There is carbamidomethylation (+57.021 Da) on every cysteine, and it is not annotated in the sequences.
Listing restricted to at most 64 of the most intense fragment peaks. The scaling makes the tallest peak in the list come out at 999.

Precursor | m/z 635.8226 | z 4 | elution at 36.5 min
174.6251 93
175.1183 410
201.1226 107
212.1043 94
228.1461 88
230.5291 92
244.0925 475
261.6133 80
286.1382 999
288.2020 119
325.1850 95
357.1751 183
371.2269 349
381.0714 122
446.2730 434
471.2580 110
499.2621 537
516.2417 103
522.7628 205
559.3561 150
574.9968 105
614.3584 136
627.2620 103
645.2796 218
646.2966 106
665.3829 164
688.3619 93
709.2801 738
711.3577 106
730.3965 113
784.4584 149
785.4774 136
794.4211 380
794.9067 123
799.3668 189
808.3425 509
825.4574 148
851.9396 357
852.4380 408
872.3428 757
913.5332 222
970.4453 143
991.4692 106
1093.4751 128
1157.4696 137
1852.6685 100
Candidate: ARPSSPNQDEETREPLSSLGTIR
Match confidence: 90%
Mods: none
Precursor error: -0.5 ppm
Explained intensity: 32%
Bonds covered: 10 of 22
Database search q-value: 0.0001
Species: Toxoplasma gondii
Residues whose order the peaks leave open: A1-R2, P3-S5, P6-Q8, T12-E14, P15-S18, G20-T21
Peak assignments: 499.2621 (b5+), 446.2730 (y4+), 175.1183 (y1+), 852.4380 (y15++ isotope), 794.4211 (y14++), 851.9396 (y15++), 799.3668 (b14++), 665.3829 (y12++), 559.3561 (y5+), 288.2020 (y2+), 991.4692 (b18++), 516.2417 (int(EETR)), 228.1461 (b2+)

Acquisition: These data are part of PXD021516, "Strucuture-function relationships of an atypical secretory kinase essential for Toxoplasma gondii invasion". This one is from Toxoplasma gondii GT1. The protease here was trypsin. Analysis was carried out on Q Exactive Plus.